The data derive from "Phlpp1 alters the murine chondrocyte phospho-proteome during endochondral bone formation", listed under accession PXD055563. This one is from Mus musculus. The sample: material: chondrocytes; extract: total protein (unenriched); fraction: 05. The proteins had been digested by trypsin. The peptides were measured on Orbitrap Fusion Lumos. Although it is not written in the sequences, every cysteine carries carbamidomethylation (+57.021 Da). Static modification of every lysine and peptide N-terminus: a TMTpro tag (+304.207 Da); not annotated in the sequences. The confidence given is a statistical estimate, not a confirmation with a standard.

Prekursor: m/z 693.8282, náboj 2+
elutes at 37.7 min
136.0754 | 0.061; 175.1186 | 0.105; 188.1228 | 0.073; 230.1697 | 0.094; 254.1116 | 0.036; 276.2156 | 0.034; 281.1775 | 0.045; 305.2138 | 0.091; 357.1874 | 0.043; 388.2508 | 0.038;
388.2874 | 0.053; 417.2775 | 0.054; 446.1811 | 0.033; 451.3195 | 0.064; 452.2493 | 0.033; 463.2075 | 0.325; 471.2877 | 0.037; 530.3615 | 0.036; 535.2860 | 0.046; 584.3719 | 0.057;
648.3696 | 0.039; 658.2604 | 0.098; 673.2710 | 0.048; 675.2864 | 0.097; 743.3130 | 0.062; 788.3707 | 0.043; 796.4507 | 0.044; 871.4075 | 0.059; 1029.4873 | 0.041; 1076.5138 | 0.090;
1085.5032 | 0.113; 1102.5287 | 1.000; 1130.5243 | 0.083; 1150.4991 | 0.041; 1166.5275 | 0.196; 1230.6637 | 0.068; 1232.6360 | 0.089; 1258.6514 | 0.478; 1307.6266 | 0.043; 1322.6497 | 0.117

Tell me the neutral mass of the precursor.
1385.642 Da, calculated as (m/z − 1.00728) × 2.

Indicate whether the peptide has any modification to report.
Yes, it bears oxidation on M1 and oxidation on M2.

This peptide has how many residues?
Residue count: 8.

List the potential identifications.
1. M[Oxidation]M[Oxidation]IPDCQR | 99%

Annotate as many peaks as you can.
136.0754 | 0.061 unknown; 175.1186 | 0.105 y1; 188.1228 | 0.073 unknown; 230.1697 | 0.094 unknown; 254.1116 | 0.036 unknown; 276.2156 | 0.034 unknown; 281.1775 | 0.045 unknown; 305.2138 | 0.091 intact tag; 357.1874 | 0.043 unknown; 388.2508 | 0.038 unknown;
388.2874 | 0.053 unknown; 417.2775 | 0.054 unknown; 446.1811 | 0.033 y3-NH3; 451.3195 | 0.064 unknown; 452.2493 | 0.033 b1; 463.2075 | 0.325 y3; 471.2877 | 0.037 unknown; 530.3615 | 0.036 unknown; 535.2860 | 0.046 b2-CH4SO; 584.3719 | 0.057 unknown;
648.3696 | 0.039 b3-CH4SO; 658.2604 | 0.098 y5-NH3; 673.2710 | 0.048 unknown; 675.2864 | 0.097 y5; 743.3130 | 0.062 unknown; 788.3707 | 0.043 y6; 796.4507 | 0.044 unknown; 871.4075 | 0.059 y7-CH4SO; 1029.4873 | 0.041 unknown; 1076.5138 | 0.090 unknown;
1085.5032 | 0.113 unknown; 1102.5287 | 1.000 unknown; 1130.5243 | 0.083 unknown; 1150.4991 | 0.041 unknown; 1166.5275 | 0.196 unknown; 1230.6637 | 0.068 unknown; 1232.6360 | 0.089 unknown; 1258.6514 | 0.478 unknown; 1307.6266 | 0.043 unknown; 1322.6497 | 0.117 unknown

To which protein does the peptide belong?
Tubulin-specific chaperone A (Tbca, P48428), residues 62 to 69.

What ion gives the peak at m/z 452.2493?
You are looking at b1 at m/z 452.2493, which corresponds to the first residue (M), charge 1+.